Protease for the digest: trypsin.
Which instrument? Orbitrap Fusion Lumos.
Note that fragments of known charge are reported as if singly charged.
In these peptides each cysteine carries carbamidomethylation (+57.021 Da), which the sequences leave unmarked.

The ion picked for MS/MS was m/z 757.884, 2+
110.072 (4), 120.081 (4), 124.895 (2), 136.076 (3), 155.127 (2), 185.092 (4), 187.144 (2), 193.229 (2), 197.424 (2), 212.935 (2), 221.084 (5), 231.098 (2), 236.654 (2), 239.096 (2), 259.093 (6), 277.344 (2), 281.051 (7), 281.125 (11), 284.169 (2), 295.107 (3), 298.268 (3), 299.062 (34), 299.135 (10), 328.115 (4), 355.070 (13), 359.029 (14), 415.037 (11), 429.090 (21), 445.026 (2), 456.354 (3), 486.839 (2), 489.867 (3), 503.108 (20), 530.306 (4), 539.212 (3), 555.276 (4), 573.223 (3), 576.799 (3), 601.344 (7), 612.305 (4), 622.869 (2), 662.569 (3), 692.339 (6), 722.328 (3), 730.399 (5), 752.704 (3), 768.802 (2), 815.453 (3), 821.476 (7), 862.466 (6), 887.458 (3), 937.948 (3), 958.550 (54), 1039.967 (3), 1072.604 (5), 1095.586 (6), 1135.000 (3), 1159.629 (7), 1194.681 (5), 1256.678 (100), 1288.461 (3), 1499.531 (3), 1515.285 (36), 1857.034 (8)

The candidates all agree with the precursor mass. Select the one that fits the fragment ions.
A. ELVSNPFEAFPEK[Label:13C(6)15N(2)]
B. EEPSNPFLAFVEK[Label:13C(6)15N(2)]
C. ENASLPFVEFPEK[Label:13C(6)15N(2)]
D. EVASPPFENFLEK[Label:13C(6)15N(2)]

B, that is, EEPSNPFLAFVEK[Label:13C(6)15N(2)].

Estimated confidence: almost certain, 99%
Explained peaks: 120.081 = F immonium | 155.127 = y1 | 231.098 = a2 | 259.093 = b2 | 281.125 = internal PSN-18 | 284.169 = y2 | 299.135 = internal PSN | 530.306 = y4 | 539.212 = b5-18 | 601.344 = y5 | 958.550 = y8 | 1072.604 = y9 | 1159.629 = y10 | 1256.678 = y11